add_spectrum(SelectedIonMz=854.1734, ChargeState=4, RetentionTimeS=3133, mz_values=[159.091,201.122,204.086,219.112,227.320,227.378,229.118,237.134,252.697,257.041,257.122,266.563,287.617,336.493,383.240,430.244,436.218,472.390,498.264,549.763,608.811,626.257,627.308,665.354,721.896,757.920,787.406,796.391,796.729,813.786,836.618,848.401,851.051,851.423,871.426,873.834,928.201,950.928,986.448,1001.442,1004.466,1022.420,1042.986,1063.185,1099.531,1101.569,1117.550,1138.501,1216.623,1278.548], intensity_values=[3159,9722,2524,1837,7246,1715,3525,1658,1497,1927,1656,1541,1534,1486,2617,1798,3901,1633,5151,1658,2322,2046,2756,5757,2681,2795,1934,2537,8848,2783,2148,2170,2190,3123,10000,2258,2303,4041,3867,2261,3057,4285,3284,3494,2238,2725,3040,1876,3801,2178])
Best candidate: DLGEENFKALVLIAFAQYLQQC(triox)PFEDHVK, tentative
Neutral mass: 3412.664 Da
Annotated peaks:
- y3, 383.240
- y4, 498.264
- y5, 627.308
- y7, 871.426
- y7++, 436.218
- y8, 1022.420
- y10, 1278.548
- y15++, 950.928
- y16++, 986.448
- y17++, 1042.986
- y18++, 1099.531
- b2, 229.118
- b9, 1004.466
- b10, 1117.550
- b11, 1216.623
- b11++, 608.811
- b12++, 665.354
- b13++, 721.896
- a2, 201.122
- internal AF, 219.112
- internal HV, 237.134
- internal QQ, 257.122
- internal PFEDH, 626.257

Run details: The peptides come from proteins digested with trypsin. Note that fragmentation was by HCD.